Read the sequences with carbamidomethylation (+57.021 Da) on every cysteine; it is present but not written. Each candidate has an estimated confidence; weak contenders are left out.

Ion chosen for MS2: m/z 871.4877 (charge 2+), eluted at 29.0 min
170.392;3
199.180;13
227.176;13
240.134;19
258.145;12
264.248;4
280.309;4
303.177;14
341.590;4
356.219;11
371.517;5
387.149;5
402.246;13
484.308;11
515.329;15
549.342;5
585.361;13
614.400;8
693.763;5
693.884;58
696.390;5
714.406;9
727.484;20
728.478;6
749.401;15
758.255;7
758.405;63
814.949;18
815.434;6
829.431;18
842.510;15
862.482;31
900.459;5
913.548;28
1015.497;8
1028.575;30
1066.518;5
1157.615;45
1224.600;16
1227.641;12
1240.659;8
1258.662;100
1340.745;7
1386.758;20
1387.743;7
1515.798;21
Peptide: IIEKTEDADLVIVGAR
ID confidence: 99%
Elemental formula: C76H132N20O26
Theoretical neutral mass: 1740.9622 Da
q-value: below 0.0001
Source protein: Universal stress proteinc (FEAC_14980, A0A0D8FUD6)
Residues: 97-112
Fragment assignments:
170.392;3 [unknown]
199.180;13 [a2]
227.176;13 [b2]
240.134;19 [int. EK-H2O]
258.145;12 [int. EK]
264.248;4 [unknown]
280.309;4 [unknown]
303.177;14 [y3]
341.590;4 [unknown]
356.219;11 [b3]
371.517;5 [unknown]
387.149;5 [unknown]
402.246;13 [y4]
484.308;11 [b4]
515.329;15 [y5]
549.342;5 [unknown]
585.361;13 [b5]
614.400;8 [y6]
693.763;5 [unknown]
693.884;58 [y13(2+)]
696.390;5 [b6-H2O]
714.406;9 [b6]
727.484;20 [y7]
728.478;6 [unknown]
749.401;15 [y14-H2O(2+)]
758.255;7 [unknown]
758.405;63 [y14(2+)]
814.949;18 [y15(2+)]
815.434;6 [unknown]
829.431;18 [b7]
842.510;15 [y8]
862.482;31 [precursor-H2O(2+)]
900.459;5 [b8]
913.548;28 [y9]
1015.497;8 [b9]
1028.575;30 [y10]
1066.518;5 [unknown]
1157.615;45 [y11]
1224.600;16 [unknown]
1227.641;12 [b11]
1240.659;8 [y12-H2O]
1258.662;100 [y12]
1340.745;7 [b12]
1386.758;20 [y13]
1387.743;7 [unknown]
1515.798;21 [y14]

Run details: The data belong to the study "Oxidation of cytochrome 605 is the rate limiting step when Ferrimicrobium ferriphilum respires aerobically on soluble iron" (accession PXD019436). In terms of species, the sample is from Ferrimicrobium acidiphilum DSM 19497. Conditions of this sample: strain: DSM 19497; material: cells. The digest was prepared with trypsin. Fragmentation: HCD; instrument: Orbitrap Fusion.